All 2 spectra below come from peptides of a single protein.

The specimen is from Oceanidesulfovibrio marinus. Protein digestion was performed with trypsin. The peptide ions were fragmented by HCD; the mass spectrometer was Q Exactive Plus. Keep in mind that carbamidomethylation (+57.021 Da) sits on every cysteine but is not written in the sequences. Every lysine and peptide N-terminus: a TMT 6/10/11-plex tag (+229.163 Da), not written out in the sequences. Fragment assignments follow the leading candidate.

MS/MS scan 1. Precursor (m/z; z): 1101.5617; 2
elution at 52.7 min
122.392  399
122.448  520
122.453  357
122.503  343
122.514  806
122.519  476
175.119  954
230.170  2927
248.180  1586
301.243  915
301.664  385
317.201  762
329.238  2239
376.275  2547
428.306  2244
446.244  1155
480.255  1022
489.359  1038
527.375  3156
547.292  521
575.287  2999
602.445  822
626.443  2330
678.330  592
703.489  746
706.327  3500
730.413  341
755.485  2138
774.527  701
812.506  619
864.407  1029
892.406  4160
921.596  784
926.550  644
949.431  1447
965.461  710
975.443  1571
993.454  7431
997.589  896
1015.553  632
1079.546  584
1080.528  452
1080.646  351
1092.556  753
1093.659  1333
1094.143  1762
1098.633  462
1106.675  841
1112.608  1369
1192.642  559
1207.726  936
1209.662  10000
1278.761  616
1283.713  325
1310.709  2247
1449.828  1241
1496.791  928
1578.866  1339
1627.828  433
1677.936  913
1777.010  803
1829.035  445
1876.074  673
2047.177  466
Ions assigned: y1 +R at 175.119; y4 +FSA at 480.255; y9 at 1015.553; y10 +P at 1112.608; y11 +P at 1209.662; y12 +T at 1310.709; y13 +W at 1496.791; y14 +M at 1627.828; b1 +S at 317.201; b2 +E at 446.244; b3 +E at 575.287; b4 +M at 706.327; b5 +W at 892.406; b6 +T at 993.454; y11-NH3 at 1192.642; b6-H2O at 975.443; a3 at 547.292; a4 at 678.330; a5 at 864.407; a6 at 965.461; precursor-H2O++ at 1092.556; intact tag at 230.170
Peptide call: SEEMWTPPPPVLEFSAR
Estimated confidence: secure

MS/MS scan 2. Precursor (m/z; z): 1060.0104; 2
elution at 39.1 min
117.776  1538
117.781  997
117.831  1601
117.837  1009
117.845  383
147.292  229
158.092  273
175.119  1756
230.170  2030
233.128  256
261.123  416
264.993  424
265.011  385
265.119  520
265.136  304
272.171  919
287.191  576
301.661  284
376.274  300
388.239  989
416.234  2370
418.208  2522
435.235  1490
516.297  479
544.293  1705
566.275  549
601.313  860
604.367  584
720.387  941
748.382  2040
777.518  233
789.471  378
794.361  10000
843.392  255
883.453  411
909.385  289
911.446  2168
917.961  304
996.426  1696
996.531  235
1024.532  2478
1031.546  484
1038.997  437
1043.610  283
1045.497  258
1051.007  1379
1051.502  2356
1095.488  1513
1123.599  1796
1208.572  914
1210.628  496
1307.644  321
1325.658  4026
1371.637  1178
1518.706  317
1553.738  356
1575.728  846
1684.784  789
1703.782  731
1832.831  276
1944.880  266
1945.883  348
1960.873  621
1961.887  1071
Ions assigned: y1 +R at 175.119; y3 +PY at 435.235; y4 +M at 566.275; y7 +GGN at 794.361; y8 +D at 909.385; y9 +S at 996.426; y10 +V at 1095.488; y11 +I at 1208.572; y12 +Y at 1371.637; y13 +F at 1518.706; y14 +G at 1575.728; y15 +Q at 1703.782; y16 +E at 1832.831; b1 +G at 287.191; b2 +E at 416.234; b3 +Q at 544.293; b4 +G at 601.313; b5 +F at 748.382; b6 +Y at 911.446; b7 +I at 1024.532; b8 +V at 1123.599; b9 +S at 1210.628; b10 +D at 1325.658; b13 +GGN at 1553.738; b14 +M at 1684.784; y1-NH3 at 158.092; y3-NH3 at 418.208; y15-H2O++ at 843.392; b10-H2O at 1307.644; a2 at 388.239; a3 at 516.297; a5 at 720.387; a6 at 883.453; a7 at 996.531; precursor-H2O++ at 1051.007; precursor-NH3++ at 1051.502; internal PY-CO at 233.128; internal PY at 261.123; intact tag at 230.170
Peptide call: GEQGFYIVSDGGNMPYR
Estimated confidence: secure

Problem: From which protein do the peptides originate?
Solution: Multifunctional fusion protein (nuoB, A0ABX6NNN2).

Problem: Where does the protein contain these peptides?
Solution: SEEMWTPPPPVLEFSAR (203-219), GEQGFYIVSDGGNMPYR (733-749).

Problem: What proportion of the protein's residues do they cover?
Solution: They account for 34 of the protein's 791 residues (4%).